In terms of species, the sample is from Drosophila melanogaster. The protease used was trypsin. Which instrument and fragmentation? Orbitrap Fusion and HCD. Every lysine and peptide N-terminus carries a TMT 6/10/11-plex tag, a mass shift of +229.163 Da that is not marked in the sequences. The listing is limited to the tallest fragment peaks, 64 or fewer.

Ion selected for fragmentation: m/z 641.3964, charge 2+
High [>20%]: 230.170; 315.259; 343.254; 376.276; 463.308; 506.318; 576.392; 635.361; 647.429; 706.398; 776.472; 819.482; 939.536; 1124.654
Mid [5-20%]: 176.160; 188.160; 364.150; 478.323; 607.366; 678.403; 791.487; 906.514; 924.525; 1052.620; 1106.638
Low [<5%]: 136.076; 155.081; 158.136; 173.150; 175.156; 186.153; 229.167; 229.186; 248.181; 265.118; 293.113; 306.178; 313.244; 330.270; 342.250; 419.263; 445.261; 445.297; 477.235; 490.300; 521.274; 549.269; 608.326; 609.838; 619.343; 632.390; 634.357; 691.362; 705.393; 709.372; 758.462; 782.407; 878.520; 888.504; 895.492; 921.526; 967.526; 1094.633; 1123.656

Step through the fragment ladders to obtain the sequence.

The precursor ion at m/z 641.3964 carries charge 2+, so its neutral mass is 1280.778 Da.

y fragments, read from the C-terminus, starting with one water and one proton (19.018):
y1 376.276: +357.258 = K(+229.16)
y2 463.308: +87.032 = S
y3 576.392: +113.084 = L/I
y4 647.429: +71.037 = A
y5 776.472: +129.043 = E
y6 939.536: +163.064 = Y
Last y -> MH+ (whole peptide): 342.25 = L/I with the terminal +229.16

b ions in order from the N-terminus, measured from a proton (1.007):
b1 343.254: +342.247 = L/I with the terminal +229.16
b2 506.318: +163.064 = Y
b3 635.361: +129.043 = E
b4 706.398: +71.037 = A
b5 819.482: +113.084 = L/I
b6 906.514: +87.032 = S
Mass difference, last b ion to MH+ minus H2O: 357.26 = K(+229.16)

LYEAISK is the matched peptide, and its calculated mass is 1280.775 Da. These steps cannot tell L from I.

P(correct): 0.99
Assigned peaks:
230.170	intact tag
343.254	b1
463.308	y2
706.398	b4
635.361	b3
939.536	y6
647.429	y4
315.259	a1
819.482	b5
376.276	y1
506.318	b2
776.472	y5
576.392	y3
607.366	a3
906.514	b6
478.323	a2
678.403	a4
791.487	a5
364.150	int(YEA)
632.390	parent-H2O^2+
293.113	int(YE)
758.462	y5-H2O
136.076	imm Y
445.297	y2-H2O
265.118	int(YE-CO)
888.504	b6-H2O
477.235	int(YEAI)
878.520	a6
921.526	y6-H2O